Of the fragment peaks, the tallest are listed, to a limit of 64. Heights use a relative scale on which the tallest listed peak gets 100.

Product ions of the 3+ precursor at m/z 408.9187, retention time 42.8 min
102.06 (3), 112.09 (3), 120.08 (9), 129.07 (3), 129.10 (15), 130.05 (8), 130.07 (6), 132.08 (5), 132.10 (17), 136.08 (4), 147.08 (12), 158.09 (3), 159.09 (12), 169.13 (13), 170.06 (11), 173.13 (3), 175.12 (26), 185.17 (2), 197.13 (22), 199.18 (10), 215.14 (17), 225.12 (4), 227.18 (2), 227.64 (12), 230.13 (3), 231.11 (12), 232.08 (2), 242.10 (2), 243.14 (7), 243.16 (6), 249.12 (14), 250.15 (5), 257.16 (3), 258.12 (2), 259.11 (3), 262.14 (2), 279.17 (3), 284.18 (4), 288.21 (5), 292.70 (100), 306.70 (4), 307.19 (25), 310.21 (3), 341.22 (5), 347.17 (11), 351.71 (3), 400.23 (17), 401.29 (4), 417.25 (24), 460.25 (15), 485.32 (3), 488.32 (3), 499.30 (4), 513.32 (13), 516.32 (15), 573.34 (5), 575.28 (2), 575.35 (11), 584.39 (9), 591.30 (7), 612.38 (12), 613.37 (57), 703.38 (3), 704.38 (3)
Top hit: RKDLVPVIER (high)
Mods: none
Formula: C54H97N17O15
Calculated monoisotopic mass: 1223.7350 Da
Error: -0.6 ppm
Matched intensity: 34%
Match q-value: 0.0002
Labelled peaks:
E immonium 102.06
R-17 immonium 112.09
y1-17 158.09
y1 175.12
b4^2 257.16
b5^2 306.70
y5^2 307.19
internal LVP 310.21
b3 400.23
y3 417.25
a4 485.32
b4 513.32
y4 516.32
a5 584.39
b5 612.38
y5 613.37

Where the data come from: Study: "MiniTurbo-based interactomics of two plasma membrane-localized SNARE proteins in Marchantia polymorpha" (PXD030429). The sample material stems from Marchantia polymorpha. The study sets up miniTurbo-based proximity biotin labelling in the liverwort Marchantia polymorpha, using the plasma membrane SNARE proteins MpSYP12A and MpSYP13B as baits. Streptavidin pulldowns are compared with a Myc co-immunoprecipitation approach to identify candidate interactors of each SNARE. Streptavidin or Myc-Trap pulldown, on-bead trypsin digestion, stage-tip desalting; nanoLC C18 (EASY-nLC) coupled to Q Exactive (Plus), DDA Top10/Top15 HCD. Proteolytic enzyme: trypsin. Instrument used: Q Exactive. Fragmentation used: HCD.